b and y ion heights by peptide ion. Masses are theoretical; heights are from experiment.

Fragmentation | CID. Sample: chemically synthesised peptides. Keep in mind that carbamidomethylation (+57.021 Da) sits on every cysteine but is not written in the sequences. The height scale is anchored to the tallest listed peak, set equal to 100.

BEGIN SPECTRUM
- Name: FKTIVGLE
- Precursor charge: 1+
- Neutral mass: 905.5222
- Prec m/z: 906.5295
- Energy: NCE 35
m/z (Th) | Abund | Annotation
----- | ----- | -----
276.171 | 3 | b2
377.218 | 2 | b3
417.234 | 5 | y4
490.302 | 8 | b4
530.318 | 4 | y5
589.371 | 33 | b5
631.366 | 6 | y6
646.392 | 11 | b6
759.461 | 100 | y7
END SPECTRUM

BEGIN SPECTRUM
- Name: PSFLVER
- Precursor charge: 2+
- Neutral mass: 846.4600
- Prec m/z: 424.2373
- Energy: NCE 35
m/z (Th) | Abund | Annotation
----- | ----- | -----
175.119 | 10 | y1
185.092 | 30 | b2
304.162 | 14 | y2
332.160 | 20 | b3
375.711 | 3 | y6²⁺
403.230 | 50 | y3
445.245 | 11 | b4
516.314 | 50 | y4
544.313 | 6 | b5
663.382 | 100 | y5
673.356 | 4 | b6
750.414 | 51 | y6
END SPECTRUM

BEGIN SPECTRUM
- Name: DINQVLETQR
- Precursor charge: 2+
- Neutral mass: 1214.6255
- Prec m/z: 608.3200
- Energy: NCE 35
m/z (Th) | Abund | Annotation
----- | ----- | -----
175.119 | 2 | y1
229.118 | 4 | b2
303.178 | 8 | y2
343.161 | 7 | b3
404.225 | 41 | y3
471.220 | 16 | b4
494.265 | 41 | y8²⁺
533.268 | 68 | y4
550.807 | 5 | y9²⁺
570.288 | 66 | b5
646.352 | 100 | y5
683.372 | 37 | b6
745.420 | 36 | y6
812.415 | 24 | b7
873.479 | 12 | y7
913.463 | 7 | b8
987.522 | 14 | y8
1041.521 | 6 | b9
END SPECTRUM

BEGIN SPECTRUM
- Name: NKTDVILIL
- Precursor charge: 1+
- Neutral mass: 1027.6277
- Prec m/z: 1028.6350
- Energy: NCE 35
m/z (Th) | Abund | Annotation
----- | ----- | -----
459.220 | 1 | b4
558.288 | 4 | b5
570.422 | 1 | y5
671.372 | 18 | b6
784.456 | 33 | b7
897.540 | 100 | b8
END SPECTRUM

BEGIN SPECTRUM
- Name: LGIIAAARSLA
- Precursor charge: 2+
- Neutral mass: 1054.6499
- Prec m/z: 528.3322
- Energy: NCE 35
m/z (Th) | Abund | Annotation
----- | ----- | -----
203.139 | 3 | y2
284.197 | 23 | b3
290.171 | 5 | y3
383.750 | 8 | b8²⁺
386.737 | 2 | y8²⁺
397.281 | 20 | b4
427.266 | 35 | b9²⁺
443.279 | 5 | y9²⁺
446.272 | 18 | y4
468.318 | 29 | b5
471.790 | 20 | y10²⁺
483.808 | 100 | b10²⁺
517.309 | 28 | y5
539.355 | 12 | b6
588.346 | 57 | y6
610.392 | 12 | b7
659.383 | 71 | y7
766.493 | 22 | b8
772.468 | 34 | y8
853.525 | 43 | b9
885.552 | 3 | y9
942.573 | 2 | y10
966.609 | 3 | b10
END SPECTRUM

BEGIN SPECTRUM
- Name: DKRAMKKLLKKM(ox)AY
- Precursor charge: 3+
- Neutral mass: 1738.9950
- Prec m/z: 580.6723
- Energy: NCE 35
m/z (Th) | Abund | Annotation
----- | ----- | -----
365.705 | 2 | b6²⁺
400.230 | 2 | b3
429.753 | 11 | b7²⁺
441.760 | 2 | y7²⁺
486.295 | 8 | b8²⁺
505.807 | 5 | y8²⁺
528.249 | 5 | y4
542.837 | 100 | b9²⁺
569.854 | 7 | y9²⁺
602.308 | 1 | b5
606.884 | 2 | b10²⁺
656.344 | 4 | y5
670.932 | 6 | b11²⁺
730.403 | 9 | b6
744.449 | 2 | b12²⁺
748.944 | 4 | y12²⁺
769.428 | 5 | y6
779.968 | 2 | b13²⁺
858.498 | 1 | b7
882.512 | 6 | y7
END SPECTRUM